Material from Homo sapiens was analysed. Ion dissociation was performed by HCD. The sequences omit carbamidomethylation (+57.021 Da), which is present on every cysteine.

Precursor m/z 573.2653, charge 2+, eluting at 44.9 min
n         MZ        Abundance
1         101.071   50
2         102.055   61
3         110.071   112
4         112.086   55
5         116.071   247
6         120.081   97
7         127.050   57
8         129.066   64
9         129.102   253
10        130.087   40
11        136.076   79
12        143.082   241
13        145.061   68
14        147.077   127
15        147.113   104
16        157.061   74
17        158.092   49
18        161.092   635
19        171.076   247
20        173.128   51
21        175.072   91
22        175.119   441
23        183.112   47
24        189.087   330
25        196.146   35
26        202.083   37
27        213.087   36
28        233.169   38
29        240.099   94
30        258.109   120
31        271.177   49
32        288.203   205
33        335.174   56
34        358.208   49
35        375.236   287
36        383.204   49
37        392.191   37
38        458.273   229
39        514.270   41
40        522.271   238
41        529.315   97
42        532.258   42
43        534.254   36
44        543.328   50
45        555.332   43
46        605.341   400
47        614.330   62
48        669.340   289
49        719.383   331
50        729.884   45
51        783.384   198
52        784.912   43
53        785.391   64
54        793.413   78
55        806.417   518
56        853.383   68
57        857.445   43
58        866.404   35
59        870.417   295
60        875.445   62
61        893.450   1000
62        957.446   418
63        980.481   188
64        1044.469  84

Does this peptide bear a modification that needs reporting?
Yes, oxidation on M7.

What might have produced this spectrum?
TSSSNFM[Oxidation]SIR
P(correct): 99%
Other candidates: none close

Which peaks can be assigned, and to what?
ion	m/z
imm. R-NH3	112.09
imm. F	120.08
SS-CO internal	147.08
SS-H2O internal	157.06
y_1-NH3	158.09
a_2	161.09
b_2-H2O	171.08
SS internal	175.07
y_1	175.12
b_2	189.09
SN internal	202.08
b_3-H2O	258.11
y_2-NH3	271.18
y_2	288.20
y_5 2+	335.17
y_3-NH3	358.21
y_3	375.24
y_6 2+	392.19
y_4-CH4SO	458.27
y_4	522.27
y_5-CH4SO	605.34
y_5	669.34
y_6-CH4SO	719.38
y_6	783.38
y_7-CH4SO	806.42
y_7-NH3	853.38
y_7	870.42
y_8-CH4SO	893.45
y_8	957.45
y_9-CH4SO	980.48